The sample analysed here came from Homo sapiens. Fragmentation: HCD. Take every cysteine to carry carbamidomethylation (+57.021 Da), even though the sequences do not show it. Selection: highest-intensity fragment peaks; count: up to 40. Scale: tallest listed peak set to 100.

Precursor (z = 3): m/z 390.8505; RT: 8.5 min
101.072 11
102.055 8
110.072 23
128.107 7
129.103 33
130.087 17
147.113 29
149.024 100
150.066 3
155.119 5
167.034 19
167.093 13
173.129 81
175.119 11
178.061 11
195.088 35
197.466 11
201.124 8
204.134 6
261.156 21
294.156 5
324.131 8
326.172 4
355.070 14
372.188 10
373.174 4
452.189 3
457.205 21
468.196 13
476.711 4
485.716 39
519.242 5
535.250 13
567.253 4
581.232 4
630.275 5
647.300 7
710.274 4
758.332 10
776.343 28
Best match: TVGHEQEEGGK [almost certain]
Calculated mass: 1169.5313 Da
Precursor mass error: -1.4 ppm
From protein: Glutamine amidotransferase-like class 1 domain-containing protein 3, mitochondrial (GATD3, P0DPI2)
Residues: 193-203
Observed mass: 1169.530 Da
Peak identities:
101.07	immonium Q
102.06	immonium E
110.07	immonium H
129.10	y1-H2O
130.09	y1-NH3
147.11	y1
167.09	internal GH-CO
173.13	a2
195.09	internal GH
201.12	b2
204.13	y2
261.16	y3
294.16	internal VGH
324.13	internal GHE
372.19	y4-H2O
373.17	y4-NH3
452.19	internal GHEQ
457.21	y8^2+
476.71	y9-H2O^2+
485.72	y9^2+
519.24	y5
535.25	y10^2+
630.28	y6-NH3
647.30	y6
758.33	y7-H2O
776.34	y7